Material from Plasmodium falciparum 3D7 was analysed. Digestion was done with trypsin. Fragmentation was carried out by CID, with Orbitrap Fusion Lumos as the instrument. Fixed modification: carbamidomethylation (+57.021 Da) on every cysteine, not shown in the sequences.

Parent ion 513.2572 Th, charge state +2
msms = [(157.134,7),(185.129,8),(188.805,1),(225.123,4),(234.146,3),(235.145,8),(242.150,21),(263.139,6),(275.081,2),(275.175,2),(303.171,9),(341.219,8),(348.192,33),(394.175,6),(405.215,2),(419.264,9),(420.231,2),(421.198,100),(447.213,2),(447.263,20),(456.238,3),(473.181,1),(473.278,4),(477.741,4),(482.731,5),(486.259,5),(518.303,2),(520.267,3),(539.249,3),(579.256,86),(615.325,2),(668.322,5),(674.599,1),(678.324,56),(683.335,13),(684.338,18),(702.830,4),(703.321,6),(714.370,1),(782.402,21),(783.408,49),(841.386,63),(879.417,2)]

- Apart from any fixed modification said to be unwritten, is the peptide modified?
  Negative.

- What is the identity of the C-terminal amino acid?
  K (lysine).

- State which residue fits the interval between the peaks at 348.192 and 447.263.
  The two peaks differ by 99.071; this matches valine (V), residue mass 99.068.

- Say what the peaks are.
  157.134 = a2, 185.129 = b2, 234.146 = y2, 235.145 = internal YV-CO, 263.139 = internal YV, 275.081 = internal NC, 348.192 = b3, 394.175 = y3, 419.264 = a4, 421.198 = y7(2+), 447.263 = b4, 477.741 = y8(2+), 518.303 = b5, 579.256 = y5, 678.324 = y6, 841.386 = y7, 879.417 = b8

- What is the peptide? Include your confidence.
  ALYVANCSK
Confidence: 0.99

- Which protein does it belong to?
  Serine-repeat antigen protein 6 (SERA6, Q9TY96), residues 669 to 677.

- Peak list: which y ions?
  y2, y3, y5, y6, y7 and y8.

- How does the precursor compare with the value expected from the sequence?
  The error is -1.3 ppm relative to the theoretical m/z of 513.2579.